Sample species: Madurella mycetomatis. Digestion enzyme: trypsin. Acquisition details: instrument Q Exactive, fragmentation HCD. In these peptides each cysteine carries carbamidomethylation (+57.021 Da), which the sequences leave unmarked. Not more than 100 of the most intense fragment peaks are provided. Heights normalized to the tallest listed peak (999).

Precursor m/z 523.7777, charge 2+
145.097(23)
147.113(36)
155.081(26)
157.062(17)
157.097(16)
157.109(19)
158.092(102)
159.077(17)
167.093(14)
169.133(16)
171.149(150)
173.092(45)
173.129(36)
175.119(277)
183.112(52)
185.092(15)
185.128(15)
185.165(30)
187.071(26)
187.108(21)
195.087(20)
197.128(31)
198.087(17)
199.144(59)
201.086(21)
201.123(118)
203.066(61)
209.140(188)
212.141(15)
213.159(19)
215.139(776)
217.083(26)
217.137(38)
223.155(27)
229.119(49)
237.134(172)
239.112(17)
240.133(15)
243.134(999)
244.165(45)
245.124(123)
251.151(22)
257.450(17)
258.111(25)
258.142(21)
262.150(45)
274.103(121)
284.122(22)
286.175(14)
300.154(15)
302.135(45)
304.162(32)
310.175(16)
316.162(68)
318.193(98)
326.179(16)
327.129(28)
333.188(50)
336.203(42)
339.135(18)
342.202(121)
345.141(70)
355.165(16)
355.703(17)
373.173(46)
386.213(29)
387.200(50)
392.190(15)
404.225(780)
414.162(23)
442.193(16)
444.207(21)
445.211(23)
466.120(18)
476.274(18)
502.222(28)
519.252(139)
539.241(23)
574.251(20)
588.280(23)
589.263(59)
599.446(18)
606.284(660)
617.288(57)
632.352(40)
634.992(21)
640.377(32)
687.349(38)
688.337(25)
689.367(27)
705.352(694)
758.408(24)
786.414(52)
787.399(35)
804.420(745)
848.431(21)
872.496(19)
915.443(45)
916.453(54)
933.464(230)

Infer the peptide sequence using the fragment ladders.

Since the precursor at m/z 523.7777 has charge 2+, its neutral mass is 1045.541 Da.

Take water plus a proton (19.018) as the start and read the y series from the C-terminus:
y1 175.119: +156.101 = R
y2 262.150: +87.031 = S
y3 333.188: +71.038 = A
y4 404.225: +71.037 = A
y5 519.252: +115.027 = D
y6 606.284: +87.032 = S
y7 705.352: +99.068 = V
y8 804.420: +99.068 = V
y9 933.464: +129.044 = E
Taking the last y ion from MH+ leaves 113.08 = L/I

For the b series, read from the N-terminus and start from a proton (1.007):
b2 243.134: +242.127 = possibly E + L/I, or K + N
b3 342.202: +99.068 = V

The match is IEVVSDAASR (calculated mass 1045.540 Da). The steps do not tell L from I, so the letters chosen there are not shown by the ladders.

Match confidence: firm, 99%
Ions assigned:
- y1, 175.119
- y2, 262.150
- y3, 333.188
- y4, 404.225
- y5, 519.252
- y6, 606.284
- y7, 705.352
- y8, 804.420
- y9, 933.464
- b2, 243.134
- b3, 342.202
- y1-H2O, 157.109
- y1-NH3, 158.092
- y2-NH3, 245.124
- y3-NH3, 316.162
- y4-H2O, 386.213
- y4-NH3, 387.200
- y5-NH3, 502.222
- y6-NH3, 589.263
- y8-H2O, 786.414
- y8-NH3, 787.399
- a2, 215.139
- int. AS, 159.077
- int. VV-CO, 171.149
- int. DA, 187.071
- int. VS, 187.108
- int. VV, 199.144
- int. EV-CO, 201.123
- int. SD, 203.066
- int. EV, 229.119
- int. DAA, 258.111
- int. SDA, 274.103
- int. VSD-H2O, 284.122
- int. VVS, 286.175
- int. VSD, 302.135
- int. SDAA, 345.141
- int. VSDA, 373.173